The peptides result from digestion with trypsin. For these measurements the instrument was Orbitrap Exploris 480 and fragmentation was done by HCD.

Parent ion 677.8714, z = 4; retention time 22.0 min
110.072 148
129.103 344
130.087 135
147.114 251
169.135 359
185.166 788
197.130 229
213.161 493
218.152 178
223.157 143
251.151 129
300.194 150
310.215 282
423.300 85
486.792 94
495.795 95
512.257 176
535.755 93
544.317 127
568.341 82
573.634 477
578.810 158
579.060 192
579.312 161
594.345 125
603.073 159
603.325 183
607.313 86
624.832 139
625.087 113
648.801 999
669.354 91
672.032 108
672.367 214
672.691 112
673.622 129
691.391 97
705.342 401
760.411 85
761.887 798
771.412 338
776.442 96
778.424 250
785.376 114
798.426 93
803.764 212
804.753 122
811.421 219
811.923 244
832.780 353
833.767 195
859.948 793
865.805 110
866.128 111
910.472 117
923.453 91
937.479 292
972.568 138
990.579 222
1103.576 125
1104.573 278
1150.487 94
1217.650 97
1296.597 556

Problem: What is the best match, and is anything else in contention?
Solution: LVSPHGGKLTPVLLPESERADYMAK (near certain, 99%)

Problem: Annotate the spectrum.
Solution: 110.07 is Imm-H, 129.10 is y1-H2O, 130.09 is y1-NH3, 147.11 is y1, 169.14 is int PV-CO, 185.17 is a2, 197.13 is int PV, 213.16 is b2, 218.15 is y2, 300.19 is b3, 310.22 is int PVL, 423.30 is int PVLL, 486.79 is b10-H2O^2, 495.80 is b10^2, 512.26 is y4, 535.76 is y9^2, 544.32 is b11^2, 573.63 is y15^3, 603.07 is y22^4, 603.33 is y22^4 iso1, 607.31 is y16^3, 624.83 is y23^4, 625.09 is y23^4 iso1, 648.80 is y11^2, 673.62 is prec-NH3^4, 705.34 is y12^2, 761.89 is y13^2, 771.41 is y21^3, 776.44 is b8, 803.76 is y22^3, 811.42 is y14^2, 811.92 is y14^2 iso1, 832.78 is y23^3, 859.95 is y15^2, 865.81 is y24^3, 910.47 is y16^2, 972.57 is b10-H2O, 990.58 is b10, 1296.60 is y11